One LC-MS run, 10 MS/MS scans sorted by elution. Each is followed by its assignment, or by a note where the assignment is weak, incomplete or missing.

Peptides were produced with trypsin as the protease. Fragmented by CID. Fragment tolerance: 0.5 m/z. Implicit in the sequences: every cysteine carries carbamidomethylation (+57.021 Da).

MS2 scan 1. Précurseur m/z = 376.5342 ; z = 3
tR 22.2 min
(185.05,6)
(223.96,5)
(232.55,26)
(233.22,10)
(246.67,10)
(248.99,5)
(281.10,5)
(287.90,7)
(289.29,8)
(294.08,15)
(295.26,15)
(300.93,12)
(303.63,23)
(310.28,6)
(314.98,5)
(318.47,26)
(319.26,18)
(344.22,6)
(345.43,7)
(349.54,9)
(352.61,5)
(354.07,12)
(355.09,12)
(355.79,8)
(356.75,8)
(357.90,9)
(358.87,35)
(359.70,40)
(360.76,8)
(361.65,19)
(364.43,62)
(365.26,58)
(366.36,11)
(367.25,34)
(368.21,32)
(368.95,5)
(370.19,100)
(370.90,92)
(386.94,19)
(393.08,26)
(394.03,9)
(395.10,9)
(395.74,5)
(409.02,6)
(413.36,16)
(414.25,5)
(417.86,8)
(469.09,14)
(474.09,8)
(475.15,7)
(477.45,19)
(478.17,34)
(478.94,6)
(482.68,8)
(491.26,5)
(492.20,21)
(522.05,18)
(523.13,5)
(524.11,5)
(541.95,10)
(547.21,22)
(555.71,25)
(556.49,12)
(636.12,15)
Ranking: {"YKTENFVAR": "85%", "something else": "15%"}
Precursor error: +3.2 ppm; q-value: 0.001; Measured neutral mass: 1126.581 Da
Identified fragments:
(185.05,6) (?)
(223.96,5) (?)
(232.55,26) (?)
(233.22,10) (?)
(246.67,10) (y4++)
(248.99,5) (?)
(281.10,5) (?)
(287.90,7) (?)
(289.29,8) (?)
(294.08,15) (?)
(295.26,15) (?)
(300.93,12) (?)
(303.63,23) (y5++)
(310.28,6) (?)
(314.98,5) (?)
(318.47,26) (b5++)
(319.26,18) (?)
(344.22,6) (?)
(345.43,7) (?)
(349.54,9) (?)
(352.61,5) (?)
(354.07,12) (?)
(355.09,12) (?)
(355.79,8) (?)
(356.75,8) (?)
(357.90,9) (?)
(358.87,35) (?)
(359.70,40) (?)
(360.76,8) (?)
(361.65,19) (?)
(364.43,62) (?)
(365.26,58) (?)
(366.36,11) (?)
(367.25,34) (?)
(368.21,32) (?)
(368.95,5) (?)
(370.19,100) (?)
(370.90,92) (?)
(386.94,19) (?)
(393.08,26) (b3)
(394.03,9) (b3 iso1)
(395.10,9) (?)
(395.74,5) (?)
(409.02,6) (?)
(413.36,16) (?)
(414.25,5) (?)
(417.86,8) (?)
(469.09,14) (?)
(474.09,8) (?)
(475.15,7) (?)
(477.45,19) (b8++)
(478.17,34) (?)
(478.94,6) (?)
(482.68,8) (y8++)
(491.26,5) (?)
(492.20,21) (y4)
(522.05,18) (b4)
(523.13,5) (b4 iso1)
(524.11,5) (?)
(541.95,10) (?)
(547.21,22) (?)
(555.71,25) (?)
(556.49,12) (?)
(636.12,15) (b5)

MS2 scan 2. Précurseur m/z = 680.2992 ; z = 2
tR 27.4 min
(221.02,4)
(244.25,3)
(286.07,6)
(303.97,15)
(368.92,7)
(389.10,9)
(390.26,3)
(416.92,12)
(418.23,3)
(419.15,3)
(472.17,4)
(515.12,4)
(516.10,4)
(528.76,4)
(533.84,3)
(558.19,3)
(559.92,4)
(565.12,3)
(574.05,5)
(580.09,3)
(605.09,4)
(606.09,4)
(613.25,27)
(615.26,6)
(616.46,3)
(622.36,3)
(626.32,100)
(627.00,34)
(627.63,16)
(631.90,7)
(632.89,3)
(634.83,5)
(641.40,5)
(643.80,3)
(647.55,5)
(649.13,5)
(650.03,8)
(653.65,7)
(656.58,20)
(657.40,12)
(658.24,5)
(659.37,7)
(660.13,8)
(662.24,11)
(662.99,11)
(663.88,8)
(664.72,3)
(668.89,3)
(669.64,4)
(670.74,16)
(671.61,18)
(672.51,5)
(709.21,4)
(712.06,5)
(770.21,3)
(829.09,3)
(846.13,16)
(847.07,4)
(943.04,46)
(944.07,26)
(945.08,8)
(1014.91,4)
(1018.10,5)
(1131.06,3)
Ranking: no reliable match
Measured neutral mass: 1358.584 Da

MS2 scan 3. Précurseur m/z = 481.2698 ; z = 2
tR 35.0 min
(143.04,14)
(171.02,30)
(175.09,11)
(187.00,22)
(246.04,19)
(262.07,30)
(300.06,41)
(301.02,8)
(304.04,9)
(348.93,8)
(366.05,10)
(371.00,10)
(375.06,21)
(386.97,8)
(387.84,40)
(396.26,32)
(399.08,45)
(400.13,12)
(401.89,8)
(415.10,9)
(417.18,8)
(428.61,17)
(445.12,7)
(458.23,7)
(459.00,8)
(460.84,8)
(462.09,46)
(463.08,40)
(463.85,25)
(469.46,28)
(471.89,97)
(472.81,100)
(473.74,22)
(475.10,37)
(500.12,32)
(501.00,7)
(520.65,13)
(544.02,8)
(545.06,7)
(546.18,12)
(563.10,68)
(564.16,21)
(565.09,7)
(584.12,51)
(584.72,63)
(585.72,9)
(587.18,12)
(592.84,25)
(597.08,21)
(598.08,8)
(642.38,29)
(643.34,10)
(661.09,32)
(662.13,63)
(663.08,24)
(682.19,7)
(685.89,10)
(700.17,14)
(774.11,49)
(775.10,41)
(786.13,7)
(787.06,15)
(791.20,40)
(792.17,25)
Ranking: {"GIEVTSISR": "90%"}
Precursor error: +1.1 ppm; Measured neutral mass: 960.525 Da
Identified fragments:
(143.04,14) (a2)
(171.02,30) (b2)
(175.09,11) (y1)
(187.00,22) (?)
(246.04,19) (?)
(262.07,30) (y2)
(300.06,41) (b3)
(301.02,8) (?)
(304.04,9) (?)
(348.93,8) (?)
(366.05,10) (?)
(371.00,10) (?)
(375.06,21) (y3)
(386.97,8) (?)
(387.84,40) (?)
(396.26,32) (y7++)
(399.08,45) (b4)
(400.13,12) (b4 iso1)
(401.89,8) (?)
(415.10,9) (?)
(417.18,8) (?)
(428.61,17) (?)
(445.12,7) (y4-NH3)
(458.23,7) (?)
(459.00,8) (?)
(460.84,8) (?)
(462.09,46) (y4)
(463.08,40) (?)
(463.85,25) (?)
(469.46,28) (?)
(471.89,97) (precursor-H2O++)
(472.81,100) (?)
(473.74,22) (?)
(475.10,37) (?)
(500.12,32) (b5)
(501.00,7) (b5 iso1)
(520.65,13) (?)
(544.02,8) (?)
(545.06,7) (?)
(546.18,12) (y5-NH3)
(563.10,68) (y5)
(564.16,21) (y5 iso1)
(565.09,7) (?)
(584.12,51) (?)
(584.72,63) (?)
(585.72,9) (?)
(587.18,12) (b6)
(592.84,25) (?)
(597.08,21) (?)
(598.08,8) (?)
(642.38,29) (?)
(643.34,10) (?)
(661.09,32) (?)
(662.13,63) (y6)
(663.08,24) (y6 iso1)
(682.19,7) (b7-H2O)
(685.89,10) (?)
(700.17,14) (b7)
(774.11,49) (?)
(775.10,41) (?)
(786.13,7) (?)
(787.06,15) (?)
(791.20,40) (y7)
(792.17,25) (y7 iso1)

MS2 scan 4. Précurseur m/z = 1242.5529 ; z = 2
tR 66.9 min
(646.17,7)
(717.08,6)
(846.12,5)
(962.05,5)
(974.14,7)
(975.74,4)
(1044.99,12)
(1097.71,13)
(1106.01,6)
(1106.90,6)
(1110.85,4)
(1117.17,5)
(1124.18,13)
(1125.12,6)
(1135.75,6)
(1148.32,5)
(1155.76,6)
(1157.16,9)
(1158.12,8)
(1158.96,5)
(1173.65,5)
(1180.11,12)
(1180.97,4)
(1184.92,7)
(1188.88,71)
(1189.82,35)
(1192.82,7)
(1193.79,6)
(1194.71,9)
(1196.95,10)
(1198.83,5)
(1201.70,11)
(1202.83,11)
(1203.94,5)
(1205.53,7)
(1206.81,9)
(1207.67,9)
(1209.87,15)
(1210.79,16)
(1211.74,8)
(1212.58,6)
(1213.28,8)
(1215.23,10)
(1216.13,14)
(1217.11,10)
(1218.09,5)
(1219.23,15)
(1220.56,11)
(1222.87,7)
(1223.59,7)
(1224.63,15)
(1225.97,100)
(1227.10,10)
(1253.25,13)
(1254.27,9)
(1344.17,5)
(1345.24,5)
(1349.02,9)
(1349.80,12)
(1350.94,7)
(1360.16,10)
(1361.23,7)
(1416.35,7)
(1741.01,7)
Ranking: {"GDLDLTEGCYP[Oxidation]CIQEATQEIR": "40%", "something else": "60%"}
Measured neutral mass: 2483.091 Da
Identified fragments:
(646.17,7) (y5)
(717.08,6) (?)
(846.12,5) (?)
(962.05,5) (?)
(974.14,7) (?)
(975.74,4) (?)
(1044.99,12) (?)
(1097.71,13) (?)
(1106.01,6) (?)
(1106.90,6) (?)
(1110.85,4) (?)
(1117.17,5) (?)
(1124.18,13) (?)
(1125.12,6) (?)
(1135.75,6) (?)
(1148.32,5) (?)
(1155.76,6) (?)
(1157.16,9) (?)
(1158.12,8) (?)
(1158.96,5) (?)
(1173.65,5) (?)
(1180.11,12) (?)
(1180.97,4) (?)
(1184.92,7) (?)
(1188.88,71) (?)
(1189.82,35) (?)
(1192.82,7) (?)
(1193.79,6) (?)
(1194.71,9) (?)
(1196.95,10) (?)
(1198.83,5) (?)
(1201.70,11) (?)
(1202.83,11) (?)
(1203.94,5) (?)
(1205.53,7) (?)
(1206.81,9) (?)
(1207.67,9) (?)
(1209.87,15) (?)
(1210.79,16) (?)
(1211.74,8) (?)
(1212.58,6) (?)
(1213.28,8) (?)
(1215.23,10) (?)
(1216.13,14) (?)
(1217.11,10) (?)
(1218.09,5) (?)
(1219.23,15) (?)
(1220.56,11) (?)
(1222.87,7) (?)
(1223.59,7) (?)
(1224.63,15) (?)
(1225.97,100) (?)
(1227.10,10) (?)
(1253.25,13) (?)
(1254.27,9) (?)
(1344.17,5) (?)
(1345.24,5) (?)
(1349.02,9) (?)
(1349.80,12) (?)
(1350.94,7) (?)
(1360.16,10) (?)
(1361.23,7) (?)
(1416.35,7) (?)
(1741.01,7) (?)

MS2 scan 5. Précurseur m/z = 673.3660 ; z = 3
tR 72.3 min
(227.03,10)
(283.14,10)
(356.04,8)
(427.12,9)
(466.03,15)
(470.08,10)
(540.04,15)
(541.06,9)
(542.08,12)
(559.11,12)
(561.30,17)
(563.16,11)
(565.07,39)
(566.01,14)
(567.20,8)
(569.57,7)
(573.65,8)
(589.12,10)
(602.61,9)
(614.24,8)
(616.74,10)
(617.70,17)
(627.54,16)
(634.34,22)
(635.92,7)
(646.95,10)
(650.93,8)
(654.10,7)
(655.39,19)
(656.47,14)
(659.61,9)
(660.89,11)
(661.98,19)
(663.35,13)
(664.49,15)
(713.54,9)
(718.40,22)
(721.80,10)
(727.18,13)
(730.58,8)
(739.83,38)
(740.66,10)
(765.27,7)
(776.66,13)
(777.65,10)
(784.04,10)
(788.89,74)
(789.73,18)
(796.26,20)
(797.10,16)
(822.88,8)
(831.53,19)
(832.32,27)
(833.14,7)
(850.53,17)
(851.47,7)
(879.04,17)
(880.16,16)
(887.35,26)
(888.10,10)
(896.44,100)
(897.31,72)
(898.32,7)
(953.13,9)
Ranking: {"LIQ[Deamidated]AIEDLKLDSLVM[Oxidation]GSR": "95%"}
Precursor error: -0.2 ppm; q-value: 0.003; Measured neutral mass: 2017.076 Da
Identified fragments:
(227.03,10) (b2)
(283.14,10) (y5++)
(356.04,8) (b3)
(427.12,9) (b4)
(466.03,15) (y4)
(470.08,10) (?)
(540.04,15) (?)
(541.06,9) (?)
(542.08,12) (?)
(559.11,12) (?)
(561.30,17) (?)
(563.16,11) (?)
(565.07,39) (y5)
(566.01,14) (y5 iso1)
(567.20,8) (?)
(569.57,7) (b10++)
(573.65,8) (?)
(589.12,10) (?)
(602.61,9) (?)
(614.24,8) (?)
(616.74,10) (?)
(617.70,17) (y11++)
(627.54,16) (?)
(634.34,22) (?)
(635.92,7) (?)
(646.95,10) (?)
(650.93,8) (?)
(654.10,7) (?)
(655.39,19) (?)
(656.47,14) (?)
(659.61,9) (?)
(660.89,11) (?)
(661.98,19) (?)
(663.35,13) (?)
(664.49,15) (?)
(713.54,9) (?)
(718.40,22) (b13-H2O++)
(721.80,10) (?)
(727.18,13) (b13++)
(730.58,8) (?)
(739.83,38) (y13++)
(740.66,10) (?)
(765.27,7) (y7)
(776.66,13) (?)
(777.65,10) (?)
(784.04,10) (?)
(788.89,74) (?)
(789.73,18) (?)
(796.26,20) (y14++)
(797.10,16) (?)
(822.88,8) (y15-H2O++)
(831.53,19) (?)
(832.32,27) (?)
(833.14,7) (?)
(850.53,17) (b15++)
(851.47,7) (?)
(879.04,17) (b16++)
(880.16,16) (?)
(887.35,26) (?)
(888.10,10) (?)
(896.44,100) (y16++)
(897.31,72) (?)
(898.32,7) (?)
(953.13,9) (y17++)

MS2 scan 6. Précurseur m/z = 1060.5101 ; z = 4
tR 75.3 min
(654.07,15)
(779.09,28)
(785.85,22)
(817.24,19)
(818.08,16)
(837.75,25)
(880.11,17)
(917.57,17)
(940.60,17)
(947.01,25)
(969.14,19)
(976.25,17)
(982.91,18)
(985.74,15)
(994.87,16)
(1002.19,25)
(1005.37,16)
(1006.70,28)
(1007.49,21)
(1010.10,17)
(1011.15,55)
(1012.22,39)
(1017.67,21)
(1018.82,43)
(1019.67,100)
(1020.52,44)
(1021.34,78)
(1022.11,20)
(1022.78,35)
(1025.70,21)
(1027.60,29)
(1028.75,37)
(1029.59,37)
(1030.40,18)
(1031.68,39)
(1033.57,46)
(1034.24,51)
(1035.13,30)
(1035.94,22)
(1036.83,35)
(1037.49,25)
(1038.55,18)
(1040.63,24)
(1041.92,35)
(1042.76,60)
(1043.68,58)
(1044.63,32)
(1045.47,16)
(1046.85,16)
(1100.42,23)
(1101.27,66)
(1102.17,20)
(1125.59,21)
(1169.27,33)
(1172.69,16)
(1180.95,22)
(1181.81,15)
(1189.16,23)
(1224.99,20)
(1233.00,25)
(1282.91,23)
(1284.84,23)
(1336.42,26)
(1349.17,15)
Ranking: {"M[Oxidation]TFEEPEPGVTIVNLVQSNVPEEDRYGNETVVENTER with an M+2 precursor": "40%", "MTFEEPEP[Oxidation]GVTIVNLVQSNVPEEDRYGNETVVENTER with an M+2 precursor": "5%", "something else": "55%"}
Measured neutral mass: 4238.011 Da (M+2 peak)
Identified fragments for the first candidate:
(654.07,15) (b5)
(779.09,28) (?)
(785.85,22) (?)
(817.24,19) (?)
(818.08,16) (?)
(837.75,25) (?)
(880.11,17) (?)
(917.57,17) (?)
(940.60,17) (?)
(947.01,25) (?)
(969.14,19) (?)
(976.25,17) (?)
(982.91,18) (?)
(985.74,15) (?)
(994.87,16) (?)
(1002.19,25) (?)
(1005.37,16) (?)
(1006.70,28) (?)
(1007.49,21) (?)
(1010.10,17) (?)
(1011.15,55) (?)
(1012.22,39) (?)
(1017.67,21) (?)
(1018.82,43) (?)
(1019.67,100) (?)
(1020.52,44) (?)
(1021.34,78) (?)
(1022.11,20) (?)
(1022.78,35) (?)
(1025.70,21) (?)
(1027.60,29) (?)
(1028.75,37) (?)
(1029.59,37) (?)
(1030.40,18) (?)
(1031.68,39) (?)
(1033.57,46) (?)
(1034.24,51) (b9)
(1035.13,30) (b9 iso1)
(1035.94,22) (?)
(1036.83,35) (?)
(1037.49,25) (?)
(1038.55,18) (?)
(1040.63,24) (?)
(1041.92,35) (?)
(1042.76,60) (b19-H2O++)
(1043.68,58) (?)
(1044.63,32) (?)
(1045.47,16) (?)
(1046.85,16) (?)
(1100.42,23) (?)
(1101.27,66) (b20++)
(1102.17,20) (?)
(1125.59,21) (y19++)
(1169.27,33) (y20++)
(1172.69,16) (?)
(1180.95,22) (?)
(1181.81,15) (?)
(1189.16,23) (?)
(1224.99,20) (?)
(1233.00,25) (y21++)
(1282.91,23) (y22++)
(1284.84,23) (?)
(1336.42,26) (b24++)
(1349.17,15) (?)

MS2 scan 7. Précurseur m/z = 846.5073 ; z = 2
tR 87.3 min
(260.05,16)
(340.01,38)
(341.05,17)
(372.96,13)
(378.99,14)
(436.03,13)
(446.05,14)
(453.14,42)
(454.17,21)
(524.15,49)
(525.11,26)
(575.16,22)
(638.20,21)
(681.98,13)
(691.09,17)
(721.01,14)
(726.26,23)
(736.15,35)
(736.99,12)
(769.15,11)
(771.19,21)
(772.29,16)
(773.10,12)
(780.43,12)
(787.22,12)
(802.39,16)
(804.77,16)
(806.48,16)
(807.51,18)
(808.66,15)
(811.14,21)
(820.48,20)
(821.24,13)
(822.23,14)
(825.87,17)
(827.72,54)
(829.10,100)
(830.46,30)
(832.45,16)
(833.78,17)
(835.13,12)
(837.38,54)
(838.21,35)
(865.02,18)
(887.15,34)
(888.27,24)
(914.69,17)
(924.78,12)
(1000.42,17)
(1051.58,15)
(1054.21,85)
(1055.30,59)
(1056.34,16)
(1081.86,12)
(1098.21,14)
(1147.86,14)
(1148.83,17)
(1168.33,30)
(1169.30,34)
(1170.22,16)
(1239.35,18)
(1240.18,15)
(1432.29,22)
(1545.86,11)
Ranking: {"[Formyl]-VLVIANPANTNALILK": "90%"}
Precursor error: +1.1 ppm; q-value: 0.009; Measured neutral mass: 1691.000 Da
Identified fragments:
(260.05,16) (y2)
(340.01,38) (b3)
(341.05,17) (?)
(372.96,13) (y3)
(378.99,14) (?)
(436.03,13) (?)
(446.05,14) (?)
(453.14,42) (b4)
(454.17,21) (?)
(524.15,49) (b5)
(525.11,26) (?)
(575.16,22) (?)
(638.20,21) (b6)
(681.98,13) (?)
(691.09,17) (?)
(721.01,14) (?)
(726.26,23) (y14++)
(736.15,35) (?)
(736.99,12) (?)
(769.15,11) (?)
(771.19,21) (?)
(772.29,16) (y7)
(773.10,12) (?)
(780.43,12) (?)
(787.22,12) (?)
(802.39,16) (?)
(804.77,16) (?)
(806.48,16) (?)
(807.51,18) (?)
(808.66,15) (?)
(811.14,21) (?)
(820.48,20) (?)
(821.24,13) (?)
(822.23,14) (?)
(825.87,17) (?)
(827.72,54) (?)
(829.10,100) (?)
(830.46,30) (?)
(832.45,16) (?)
(833.78,17) (?)
(835.13,12) (?)
(837.38,54) (precursor-H2O++)
(838.21,35) (?)
(865.02,18) (?)
(887.15,34) (?)
(888.27,24) (?)
(914.69,17) (?)
(924.78,12) (?)
(1000.42,17) (?)
(1051.58,15) (?)
(1054.21,85) (?)
(1055.30,59) (?)
(1056.34,16) (?)
(1081.86,12) (?)
(1098.21,14) (?)
(1147.86,14) (?)
(1148.83,17) (?)
(1168.33,30) (y11)
(1169.30,34) (?)
(1170.22,16) (?)
(1239.35,18) (?)
(1240.18,15) (?)
(1432.29,22) (?)
(1545.86,11) (?)

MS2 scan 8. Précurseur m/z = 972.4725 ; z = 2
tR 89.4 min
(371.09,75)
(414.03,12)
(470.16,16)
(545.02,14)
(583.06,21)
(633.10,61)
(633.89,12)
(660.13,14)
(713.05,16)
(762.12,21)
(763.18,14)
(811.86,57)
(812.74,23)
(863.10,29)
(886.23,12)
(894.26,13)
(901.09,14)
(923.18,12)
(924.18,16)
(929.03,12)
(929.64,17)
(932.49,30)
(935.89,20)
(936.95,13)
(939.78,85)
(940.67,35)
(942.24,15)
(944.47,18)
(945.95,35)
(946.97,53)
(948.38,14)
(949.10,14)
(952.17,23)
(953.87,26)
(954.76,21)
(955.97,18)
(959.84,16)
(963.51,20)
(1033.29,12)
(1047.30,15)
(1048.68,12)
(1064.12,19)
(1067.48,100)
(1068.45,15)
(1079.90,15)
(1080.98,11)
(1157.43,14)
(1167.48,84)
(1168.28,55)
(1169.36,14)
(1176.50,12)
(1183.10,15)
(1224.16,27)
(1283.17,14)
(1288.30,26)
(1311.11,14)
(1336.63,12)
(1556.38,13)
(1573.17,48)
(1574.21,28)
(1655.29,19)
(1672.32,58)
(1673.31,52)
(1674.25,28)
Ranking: {"DW[Oxidation]LSSYEALTEYVVPR": "35%", "something else": "65%"}
Measured neutral mass: 1942.930 Da
Identified fragments:
(371.09,75) (y3)
(414.03,12) (?)
(470.16,16) (y4)
(545.02,14) (?)
(583.06,21) (?)
(633.10,61) (y5)
(633.89,12) (?)
(660.13,14) (?)
(713.05,16) (?)
(762.12,21) (y6)
(763.18,14) (?)
(811.86,57) (?)
(812.74,23) (?)
(863.10,29) (y7)
(886.23,12) (?)
(894.26,13) (?)
(901.09,14) (?)
(923.18,12) (?)
(924.18,16) (?)
(929.03,12) (?)
(929.64,17) (?)
(932.49,30) (?)
(935.89,20) (?)
(936.95,13) (?)
(939.78,85) (?)
(940.67,35) (?)
(942.24,15) (?)
(944.47,18) (?)
(945.95,35) (?)
(946.97,53) (?)
(948.38,14) (?)
(949.10,14) (?)
(952.17,23) (?)
(953.87,26) (?)
(954.76,21) (?)
(955.97,18) (?)
(959.84,16) (?)
(963.51,20) (precursor-H2O++)
(1033.29,12) (?)
(1047.30,15) (y9)
(1048.68,12) (?)
(1064.12,19) (?)
(1067.48,100) (?)
(1068.45,15) (?)
(1079.90,15) (?)
(1080.98,11) (?)
(1157.43,14) (?)
(1167.48,84) (?)
(1168.28,55) (?)
(1169.36,14) (?)
(1176.50,12) (y10)
(1183.10,15) (?)
(1224.16,27) (?)
(1283.17,14) (?)
(1288.30,26) (?)
(1311.11,14) (?)
(1336.63,12) (?)
(1556.38,13) (?)
(1573.17,48) (?)
(1574.21,28) (?)
(1655.29,19) (?)
(1672.32,58) (b14)
(1673.31,52) (b14 iso1)
(1674.25,28) (?)

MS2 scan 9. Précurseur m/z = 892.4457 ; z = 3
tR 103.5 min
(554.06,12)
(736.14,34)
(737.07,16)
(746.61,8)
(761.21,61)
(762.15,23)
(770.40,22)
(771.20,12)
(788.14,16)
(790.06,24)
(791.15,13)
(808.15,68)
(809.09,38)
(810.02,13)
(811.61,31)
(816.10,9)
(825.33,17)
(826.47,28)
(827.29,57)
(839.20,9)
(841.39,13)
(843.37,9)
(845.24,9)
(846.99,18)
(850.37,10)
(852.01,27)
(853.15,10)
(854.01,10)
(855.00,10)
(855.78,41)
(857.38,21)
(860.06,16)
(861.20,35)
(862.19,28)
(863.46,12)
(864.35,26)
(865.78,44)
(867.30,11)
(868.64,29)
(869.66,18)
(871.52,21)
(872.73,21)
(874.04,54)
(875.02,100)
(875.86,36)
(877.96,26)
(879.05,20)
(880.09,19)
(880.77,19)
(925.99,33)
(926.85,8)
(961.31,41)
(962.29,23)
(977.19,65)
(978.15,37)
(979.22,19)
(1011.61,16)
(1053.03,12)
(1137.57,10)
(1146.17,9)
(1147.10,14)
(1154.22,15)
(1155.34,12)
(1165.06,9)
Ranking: {"[Formyl]-AAAAAGLTVAEVTGSNVVSVAEDELM[Oxidation]R": "35%", "something else": "65%"}
Measured neutral mass: 2674.315 Da
Identified fragments:
(554.06,12) (?)
(736.14,34) (?)
(737.07,16) (?)
(746.61,8) (?)
(761.21,61) (y14++)
(762.15,23) (?)
(770.40,22) (?)
(771.20,12) (?)
(788.14,16) (?)
(790.06,24) (?)
(791.15,13) (?)
(808.15,68) (y6)
(809.09,38) (y6 iso1)
(810.02,13) (?)
(811.61,31) (?)
(816.10,9) (?)
(825.33,17) (b10)
(826.47,28) (?)
(827.29,57) (?)
(839.20,9) (?)
(841.39,13) (?)
(843.37,9) (?)
(845.24,9) (?)
(846.99,18) (?)
(850.37,10) (?)
(852.01,27) (?)
(853.15,10) (?)
(854.01,10) (?)
(855.00,10) (?)
(855.78,41) (?)
(857.38,21) (?)
(860.06,16) (?)
(861.20,35) (?)
(862.19,28) (?)
(863.46,12) (?)
(864.35,26) (?)
(865.78,44) (?)
(867.30,11) (?)
(868.64,29) (?)
(869.66,18) (?)
(871.52,21) (?)
(872.73,21) (?)
(874.04,54) (?)
(875.02,100) (?)
(875.86,36) (?)
(877.96,26) (?)
(879.05,20) (?)
(880.09,19) (?)
(880.77,19) (?)
(925.99,33) (y17++)
(926.85,8) (?)
(961.31,41) (y18++)
(962.29,23) (?)
(977.19,65) (?)
(978.15,37) (?)
(979.22,19) (?)
(1011.61,16) (?)
(1053.03,12) (?)
(1137.57,10) (?)
(1146.17,9) (?)
(1147.10,14) (?)
(1154.22,15) (?)
(1155.34,12) (?)
(1165.06,9) (?)

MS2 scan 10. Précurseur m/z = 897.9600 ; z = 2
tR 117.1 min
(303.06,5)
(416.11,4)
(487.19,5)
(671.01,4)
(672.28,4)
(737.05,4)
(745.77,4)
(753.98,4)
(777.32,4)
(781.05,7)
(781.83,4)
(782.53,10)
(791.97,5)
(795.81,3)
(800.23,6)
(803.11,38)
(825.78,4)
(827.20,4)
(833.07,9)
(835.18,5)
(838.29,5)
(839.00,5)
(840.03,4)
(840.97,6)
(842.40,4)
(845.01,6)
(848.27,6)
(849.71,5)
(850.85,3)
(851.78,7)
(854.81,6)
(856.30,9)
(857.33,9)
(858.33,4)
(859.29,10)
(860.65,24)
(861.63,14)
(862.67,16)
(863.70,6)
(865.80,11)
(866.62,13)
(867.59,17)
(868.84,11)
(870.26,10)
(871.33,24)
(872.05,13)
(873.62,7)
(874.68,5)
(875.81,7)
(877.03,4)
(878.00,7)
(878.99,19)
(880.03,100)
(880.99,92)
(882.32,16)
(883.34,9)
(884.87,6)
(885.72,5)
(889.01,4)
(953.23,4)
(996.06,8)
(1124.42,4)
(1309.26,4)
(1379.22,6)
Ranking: {"[Formyl]-GM[Oxidation]PLEVITEFFALGAR": "20%", "GQPEPCRGGAAGVAAIGAR": "15%", "something else": "65%"}
Measured neutral mass: 1793.905 Da
Identified fragments for the first candidate:
(303.06,5) (y3)
(416.11,4) (y4)
(487.19,5) (y5)
(671.01,4) (?)
(672.28,4) (?)
(737.05,4) (?)
(745.77,4) (?)
(753.98,4) (?)
(777.32,4) (?)
(781.05,7) (?)
(781.83,4) (?)
(782.53,10) (?)
(791.97,5) (?)
(795.81,3) (?)
(800.23,6) (?)
(803.11,38) (?)
(825.78,4) (?)
(827.20,4) (?)
(833.07,9) (?)
(835.18,5) (?)
(838.29,5) (?)
(839.00,5) (?)
(840.03,4) (?)
(840.97,6) (?)
(842.40,4) (?)
(845.01,6) (?)
(848.27,6) (?)
(849.71,5) (?)
(850.85,3) (?)
(851.78,7) (?)
(854.81,6) (?)
(856.30,9) (?)
(857.33,9) (?)
(858.33,4) (?)
(859.29,10) (?)
(860.65,24) (?)
(861.63,14) (?)
(862.67,16) (?)
(863.70,6) (?)
(865.80,11) (?)
(866.62,13) (?)
(867.59,17) (b8-H2O)
(868.84,11) (?)
(870.26,10) (?)
(871.33,24) (?)
(872.05,13) (?)
(873.62,7) (?)
(874.68,5) (?)
(875.81,7) (?)
(877.03,4) (?)
(878.00,7) (?)
(878.99,19) (?)
(880.03,100) (?)
(880.99,92) (?)
(882.32,16) (?)
(883.34,9) (?)
(884.87,6) (?)
(885.72,5) (?)
(889.01,4) (precursor-H2O++)
(953.23,4) (?)
(996.06,8) (?)
(1124.42,4) (?)
(1309.26,4) (?)
(1379.22,6) (?)